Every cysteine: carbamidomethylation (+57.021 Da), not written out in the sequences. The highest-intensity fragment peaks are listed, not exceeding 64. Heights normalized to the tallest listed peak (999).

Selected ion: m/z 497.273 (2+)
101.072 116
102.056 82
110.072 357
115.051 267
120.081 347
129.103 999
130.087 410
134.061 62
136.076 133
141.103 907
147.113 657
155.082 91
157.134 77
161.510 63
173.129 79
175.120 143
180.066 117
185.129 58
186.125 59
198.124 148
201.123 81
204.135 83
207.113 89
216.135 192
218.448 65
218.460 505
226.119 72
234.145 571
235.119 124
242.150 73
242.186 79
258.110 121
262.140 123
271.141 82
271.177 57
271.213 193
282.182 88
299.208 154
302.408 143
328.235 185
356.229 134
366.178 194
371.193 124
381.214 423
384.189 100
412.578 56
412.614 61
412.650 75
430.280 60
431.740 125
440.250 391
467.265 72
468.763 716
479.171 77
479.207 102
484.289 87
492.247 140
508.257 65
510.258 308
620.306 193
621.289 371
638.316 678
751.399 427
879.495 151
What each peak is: 147.113 (y1), 234.145 (y2), 381.214 (y3), 510.258 (y4), 638.316 (y5), 751.399 (y6), 356.229 (b2), 484.289 (b3), 129.103 (y1-H2O), 130.087 (y1-NH3), 216.135 (y2-H2O), 492.247 (y4-H2O), 620.306 (y5-H2O), 621.289 (y5-NH3), 467.265 (b3-NH3), 328.235 (a2), 371.193 (int(LQE)), 101.072 (imm(Q)), 102.056 (imm(E)), 120.081 (imm(F))
Potential peptides:
1. K[+114.0429]LQEFSK: 99%
Elemental formula: C44H72N12O14
Bond coverage: 6 of 6
Precursor neutral mass: 992.531 Da

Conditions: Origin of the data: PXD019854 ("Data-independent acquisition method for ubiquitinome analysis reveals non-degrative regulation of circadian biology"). Species: Homo sapiens. Conditions of this sample: strain: U2OS; material: cells; treatment: MG132 (proteasome inhibitor); dose: 10 µM; time: 4 h; medium: DMEM with 10% fetal bovine serum; extract: diGly (K-ε-GG) antibody enrichment; fraction: pool P1. Digest: trypsin. Which instrument and fragmentation? Q Exactive and HCD.